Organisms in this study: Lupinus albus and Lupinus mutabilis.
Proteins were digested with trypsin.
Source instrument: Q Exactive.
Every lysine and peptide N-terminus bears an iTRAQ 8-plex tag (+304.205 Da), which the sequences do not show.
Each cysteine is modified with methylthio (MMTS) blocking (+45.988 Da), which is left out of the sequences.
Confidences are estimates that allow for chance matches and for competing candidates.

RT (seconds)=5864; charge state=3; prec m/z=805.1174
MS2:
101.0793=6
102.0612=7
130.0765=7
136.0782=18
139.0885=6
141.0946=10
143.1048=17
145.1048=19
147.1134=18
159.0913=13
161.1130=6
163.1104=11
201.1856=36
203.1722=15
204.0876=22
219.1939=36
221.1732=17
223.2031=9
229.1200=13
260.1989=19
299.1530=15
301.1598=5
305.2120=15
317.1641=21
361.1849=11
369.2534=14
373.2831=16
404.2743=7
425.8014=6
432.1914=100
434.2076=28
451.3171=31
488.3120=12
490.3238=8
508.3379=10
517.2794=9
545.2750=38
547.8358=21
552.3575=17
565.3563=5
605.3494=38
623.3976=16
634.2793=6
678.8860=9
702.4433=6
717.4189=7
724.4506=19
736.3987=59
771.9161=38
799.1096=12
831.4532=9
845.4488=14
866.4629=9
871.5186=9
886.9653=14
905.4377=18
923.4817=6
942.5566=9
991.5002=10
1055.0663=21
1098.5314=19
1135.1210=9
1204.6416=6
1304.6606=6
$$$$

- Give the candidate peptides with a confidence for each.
  KLEDDFDAFTATK
How sure: firm
Lower-ranked matches: none

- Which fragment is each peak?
  736.3987 is b7^2; 605.3494 is b5^2; 771.9161 is b8^2; 451.3171 is y1; 547.8358 is b4^2; 724.4506 is y4; 552.3575 is y2; 623.3976 is y3; 305.2120 is tag ion; 886.9653 is b10-H2O^2; 845.4488 is b9^2; 799.1096 is parent-H2O^3; 678.8860 is b6^2; 942.5566 is y6; 871.5186 is y5; 490.3238 is b3^2; 1204.6416 is y8; 425.8014 is b2^2

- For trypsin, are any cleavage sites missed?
  1 altogether: after K1.

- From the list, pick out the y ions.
  y1, y2, y3, y4, y5, y6 and y8.

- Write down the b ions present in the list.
  b2, b3, b4, b5, b6, b7, b8 and b9.

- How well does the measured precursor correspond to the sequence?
  Referenced to the computed m/z of 805.1174, the error is 0.0 ppm.